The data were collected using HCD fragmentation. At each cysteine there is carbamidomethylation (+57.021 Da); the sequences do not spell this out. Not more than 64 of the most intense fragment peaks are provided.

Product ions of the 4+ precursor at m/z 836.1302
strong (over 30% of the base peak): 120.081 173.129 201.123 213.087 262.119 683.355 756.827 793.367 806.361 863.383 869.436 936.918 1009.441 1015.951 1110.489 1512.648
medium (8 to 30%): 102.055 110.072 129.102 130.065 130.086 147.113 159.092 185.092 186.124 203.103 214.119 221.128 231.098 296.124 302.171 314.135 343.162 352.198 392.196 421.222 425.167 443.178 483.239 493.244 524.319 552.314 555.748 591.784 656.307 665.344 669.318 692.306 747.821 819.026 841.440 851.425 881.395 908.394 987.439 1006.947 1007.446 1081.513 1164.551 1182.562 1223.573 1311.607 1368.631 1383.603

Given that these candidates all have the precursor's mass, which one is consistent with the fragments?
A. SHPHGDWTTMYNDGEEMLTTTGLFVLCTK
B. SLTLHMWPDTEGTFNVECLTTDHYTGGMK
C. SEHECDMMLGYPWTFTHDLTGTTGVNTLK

B (SLTLHMWPDTEGTFNVECLTTDHYTGGMK). Matched b and y ions: 2 for A, 29 for B and 1 for C.

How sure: 99%
Annotation:
mz,ion
102.055,immonium E
110.072,immonium H
120.081,immonium F
129.102,y1-H2O+
130.086,y1-NH3+
147.113,y1+
159.092,immonium W
173.129,a2+
185.092,int(PD-CO)
186.124,int(NV-CO)
201.123,b2+
203.103,int(TT)
213.087,int(PD)
214.119,int(NV)
231.098,int(TE)
262.119,int(FN)
296.124,int(PDT-H2O)
302.171,b3+
314.135,int(PDT)
343.162,int(NVE)
352.198,int(TLH)
392.196,y4+
443.178,int(PDTE)
483.239,int(TLHM)
493.244,y5+
524.319,a5+
552.314,b5+
555.748,y10++
591.784,b10++
656.307,y6+
665.344,b6-H2O+
683.355,b6+
692.306,y12++
747.821,y13-H2O++
756.827,y13++
793.367,y7+
806.361,y14++
841.440,a7+
851.425,b7-H2O+
863.383,y15++
869.436,b7+
908.394,y8+
936.918,y16++
987.439,y17++
1006.947,y18-H2O++
1007.446,y18-NH3++
1009.441,y9+
1015.951,y18++
1081.513,b9+
1110.489,y10+
1164.551,b10-H2O+
1182.562,b10+
1223.573,y11+
1311.607,b11+
1368.631,b12+
1383.603,y12+
1512.648,y13+